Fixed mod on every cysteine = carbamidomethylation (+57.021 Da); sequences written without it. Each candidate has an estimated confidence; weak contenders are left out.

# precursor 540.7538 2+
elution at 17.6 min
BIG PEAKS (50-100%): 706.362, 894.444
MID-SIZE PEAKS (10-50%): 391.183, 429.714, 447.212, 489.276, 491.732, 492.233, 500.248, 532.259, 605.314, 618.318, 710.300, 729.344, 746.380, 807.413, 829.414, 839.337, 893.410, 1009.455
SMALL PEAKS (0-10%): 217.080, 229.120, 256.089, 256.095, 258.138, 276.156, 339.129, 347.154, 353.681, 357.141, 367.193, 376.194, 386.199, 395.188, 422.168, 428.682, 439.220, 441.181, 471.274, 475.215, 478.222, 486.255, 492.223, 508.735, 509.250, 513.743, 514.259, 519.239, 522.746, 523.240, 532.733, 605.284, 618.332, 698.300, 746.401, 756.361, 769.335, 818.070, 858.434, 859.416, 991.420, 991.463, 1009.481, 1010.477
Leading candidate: ADSTTLTDEK
Estimated confidence: high, 99%
PTMs: none
Formula: C43H73N11O21
Monoisotopic mass: 1079.4982 Da
Error: -4.8 ppm
Matched intensity: 42%
Backbone bonds with an ion: 8 of 9
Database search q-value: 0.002
From protein: Tubulin-like protein CetZ (NEF87_004370, A0ABY6HX27)
Protein positions: 347-356
Species: Candidatus Lokiarchaeum
Measured neutral mass: 1079.493 Da
Order not shown by the fragments: E9-K10
Fragment annotation: b3-H2O (256.095), y2 (276.156), y6 2+ (353.681), b4-H2O (357.141), y3 (391.183), y4 (492.233), y5 (605.314), y6 (706.362), y7 (807.413), y8 (894.444), y9-H2O (991.463), y9 (1009.481), y9 13C (1010.477)
Probably mixed in: STM[+15.9949]QELNSR, 2+, precursor 541.25. Ions: y3 (376.194), y4 (489.276), y5 (618.318), y6 (746.380)

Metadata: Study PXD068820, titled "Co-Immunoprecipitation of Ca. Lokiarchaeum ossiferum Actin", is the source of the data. This sample is of Candidatus Lokiarchaeum ossiferum origin. Enzyme: trypsin. Source instrument: timsTOF HT.